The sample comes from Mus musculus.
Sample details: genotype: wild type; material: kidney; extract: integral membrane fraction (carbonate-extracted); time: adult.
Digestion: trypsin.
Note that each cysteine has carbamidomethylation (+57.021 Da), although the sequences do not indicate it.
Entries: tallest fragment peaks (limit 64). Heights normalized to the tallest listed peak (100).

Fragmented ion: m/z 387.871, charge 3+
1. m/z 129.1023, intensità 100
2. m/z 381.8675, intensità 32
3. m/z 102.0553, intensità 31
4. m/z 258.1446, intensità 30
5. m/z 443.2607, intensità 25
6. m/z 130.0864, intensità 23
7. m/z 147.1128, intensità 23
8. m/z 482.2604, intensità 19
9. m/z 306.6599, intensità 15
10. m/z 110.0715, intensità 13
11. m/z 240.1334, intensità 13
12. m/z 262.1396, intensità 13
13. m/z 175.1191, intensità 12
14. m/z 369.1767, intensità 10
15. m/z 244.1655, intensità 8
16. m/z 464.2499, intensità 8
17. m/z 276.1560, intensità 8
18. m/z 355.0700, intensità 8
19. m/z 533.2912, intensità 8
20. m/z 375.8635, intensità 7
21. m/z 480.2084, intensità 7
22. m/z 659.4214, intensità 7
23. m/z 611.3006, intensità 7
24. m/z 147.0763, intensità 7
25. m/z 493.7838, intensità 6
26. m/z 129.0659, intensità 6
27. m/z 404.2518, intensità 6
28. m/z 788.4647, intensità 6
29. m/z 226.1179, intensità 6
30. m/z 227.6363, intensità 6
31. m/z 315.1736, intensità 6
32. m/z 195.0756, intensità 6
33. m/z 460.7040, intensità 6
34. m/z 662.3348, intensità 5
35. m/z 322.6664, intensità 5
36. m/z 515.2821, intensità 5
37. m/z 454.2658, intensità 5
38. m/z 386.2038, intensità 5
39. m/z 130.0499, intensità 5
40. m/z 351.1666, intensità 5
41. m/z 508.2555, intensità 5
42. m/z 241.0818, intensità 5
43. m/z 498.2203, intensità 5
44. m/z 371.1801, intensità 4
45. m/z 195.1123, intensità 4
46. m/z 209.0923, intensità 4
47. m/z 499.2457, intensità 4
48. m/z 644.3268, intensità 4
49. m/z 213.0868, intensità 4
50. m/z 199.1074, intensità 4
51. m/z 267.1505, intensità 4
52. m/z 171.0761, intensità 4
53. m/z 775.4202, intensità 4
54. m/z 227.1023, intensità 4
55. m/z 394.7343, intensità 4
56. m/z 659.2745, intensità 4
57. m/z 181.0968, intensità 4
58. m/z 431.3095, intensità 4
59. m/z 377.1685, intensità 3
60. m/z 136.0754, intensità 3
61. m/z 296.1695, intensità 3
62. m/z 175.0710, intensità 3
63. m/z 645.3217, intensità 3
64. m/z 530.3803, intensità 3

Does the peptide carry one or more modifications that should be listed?
No reportable modification.

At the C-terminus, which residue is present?
Lysine, written K.

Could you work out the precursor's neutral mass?
Computed: 1160.591 Da. Method: (m/z − 1.00728) × 3.

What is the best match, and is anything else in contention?
EEKIEEKEK
Estimated confidence: almost certain
Alternative assignments: nothing close

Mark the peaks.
{"y1-18": 129.1023, "p-18^3+": 381.8675, "a1": 102.0553, "y2-18": 258.1446, "y7-18^2+": 443.2607, "y1-17": 130.0864, "y1": 147.1128, "b4-18": 482.2604, "b3-18": 369.1767, "y2": 276.1560, "y4": 533.2912, "b5-18": 611.3006, "y3": 404.2518, "y5": 662.3348, "y5-18^2+": 322.6664, "y4-18": 515.2821, "b8^2+": 508.2555, "b2-18": 241.0818, "b8-18^2+": 499.2457, "y5-18": 644.3268, "y4^2+": 267.1505, "y6": 775.4202}
Likely interfering peptide: SSTPEEVKKR, 3+, precursor 387.55. Ions: b2 175.0710, y1 175.1191, y3 431.3095, y4 530.3803, y5 659.4214, y6 788.4647